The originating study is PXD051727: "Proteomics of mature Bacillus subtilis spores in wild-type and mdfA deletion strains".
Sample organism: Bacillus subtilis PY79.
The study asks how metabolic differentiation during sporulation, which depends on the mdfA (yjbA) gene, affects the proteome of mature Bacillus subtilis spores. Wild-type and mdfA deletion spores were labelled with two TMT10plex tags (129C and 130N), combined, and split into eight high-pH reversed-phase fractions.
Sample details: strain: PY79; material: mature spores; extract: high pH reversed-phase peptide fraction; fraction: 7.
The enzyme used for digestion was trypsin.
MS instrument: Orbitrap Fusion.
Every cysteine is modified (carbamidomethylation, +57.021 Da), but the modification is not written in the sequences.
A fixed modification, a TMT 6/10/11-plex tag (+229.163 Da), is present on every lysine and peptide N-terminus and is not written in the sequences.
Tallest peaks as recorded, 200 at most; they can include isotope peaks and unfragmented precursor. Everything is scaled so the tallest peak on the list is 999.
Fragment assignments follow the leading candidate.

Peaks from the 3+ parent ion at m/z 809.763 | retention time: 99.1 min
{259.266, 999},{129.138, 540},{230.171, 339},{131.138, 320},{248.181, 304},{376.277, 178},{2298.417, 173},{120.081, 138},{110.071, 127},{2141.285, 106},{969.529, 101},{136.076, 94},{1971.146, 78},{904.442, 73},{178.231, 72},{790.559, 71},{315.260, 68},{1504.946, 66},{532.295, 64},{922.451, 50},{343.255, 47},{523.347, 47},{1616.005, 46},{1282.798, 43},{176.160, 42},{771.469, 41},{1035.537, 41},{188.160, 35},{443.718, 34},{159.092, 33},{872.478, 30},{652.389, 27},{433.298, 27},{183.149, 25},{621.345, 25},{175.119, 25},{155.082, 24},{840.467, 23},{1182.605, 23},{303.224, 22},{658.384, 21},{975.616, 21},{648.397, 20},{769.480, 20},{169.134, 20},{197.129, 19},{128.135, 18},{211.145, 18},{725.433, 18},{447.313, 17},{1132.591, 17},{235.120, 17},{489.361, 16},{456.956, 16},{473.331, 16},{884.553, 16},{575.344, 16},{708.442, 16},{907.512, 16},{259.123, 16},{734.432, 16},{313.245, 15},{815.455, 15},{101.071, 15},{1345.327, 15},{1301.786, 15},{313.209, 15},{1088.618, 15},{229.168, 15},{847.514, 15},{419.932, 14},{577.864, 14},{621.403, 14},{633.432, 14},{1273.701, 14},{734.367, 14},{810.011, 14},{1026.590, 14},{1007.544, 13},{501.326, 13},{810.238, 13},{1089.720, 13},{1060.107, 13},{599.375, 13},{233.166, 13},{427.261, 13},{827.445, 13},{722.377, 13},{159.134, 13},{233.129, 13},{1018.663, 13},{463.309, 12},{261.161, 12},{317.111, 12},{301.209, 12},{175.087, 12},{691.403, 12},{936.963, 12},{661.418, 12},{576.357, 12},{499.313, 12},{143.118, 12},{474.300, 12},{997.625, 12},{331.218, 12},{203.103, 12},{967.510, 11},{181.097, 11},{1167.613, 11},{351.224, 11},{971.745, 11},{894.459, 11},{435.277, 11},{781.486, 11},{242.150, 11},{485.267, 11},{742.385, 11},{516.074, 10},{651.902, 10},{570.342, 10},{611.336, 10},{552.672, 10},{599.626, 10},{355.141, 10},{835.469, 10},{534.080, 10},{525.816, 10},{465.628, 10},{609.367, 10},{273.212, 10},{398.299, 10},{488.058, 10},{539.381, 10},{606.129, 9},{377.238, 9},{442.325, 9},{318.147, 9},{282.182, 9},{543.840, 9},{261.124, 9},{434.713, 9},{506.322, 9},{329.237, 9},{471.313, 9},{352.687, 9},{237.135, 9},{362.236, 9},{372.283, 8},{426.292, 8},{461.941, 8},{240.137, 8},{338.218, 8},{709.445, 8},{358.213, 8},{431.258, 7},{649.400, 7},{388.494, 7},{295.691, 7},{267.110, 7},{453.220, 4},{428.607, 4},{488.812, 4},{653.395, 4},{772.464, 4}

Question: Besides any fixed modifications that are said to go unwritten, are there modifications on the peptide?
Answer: Yes, the following: oxidation on W5.

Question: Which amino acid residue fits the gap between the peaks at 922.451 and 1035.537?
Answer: Subtraction gives 113.086, which matches the residue mass of leucine or isoleucine (L/I) (113.084).

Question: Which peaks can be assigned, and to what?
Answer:
- y1, 376.277
- y2, 523.347
- y3, 652.389
- y4, 815.455
- y5, 872.478
- y6, 969.529
- y6(2+), 485.267
- y7, 1132.591
- b1, 301.209
- b4, 532.295
- b5, 734.367
- b7, 922.451
- b8, 1035.537
- b9, 1182.605
- y2-NH3, 506.322
- b7-H2O, 904.442
- a1, 273.212
- a7, 894.459
- a8, 1007.544
- YPG internal, 318.147
- immonium F, 120.081
- immonium Y, 136.076
- immonium W, 159.092
- tag ion, 230.171
- reporter, 128.135
- reporter, 129.138
- reporter, 131.138
- y3 isotope, 653.395

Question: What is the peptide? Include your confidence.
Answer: ASSGW[Oxidation]TSIFIYPGYEFK
Chance of being right: 0.90

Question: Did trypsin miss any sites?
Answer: No missed cleavages.

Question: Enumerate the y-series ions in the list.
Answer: y1, y2, y3, y4, y5, y6 and y7.

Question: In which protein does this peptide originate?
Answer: S-adenosylmethionine:tRNA ribosyltransferase-isomerase (queA, O32054), residues 273 to 289.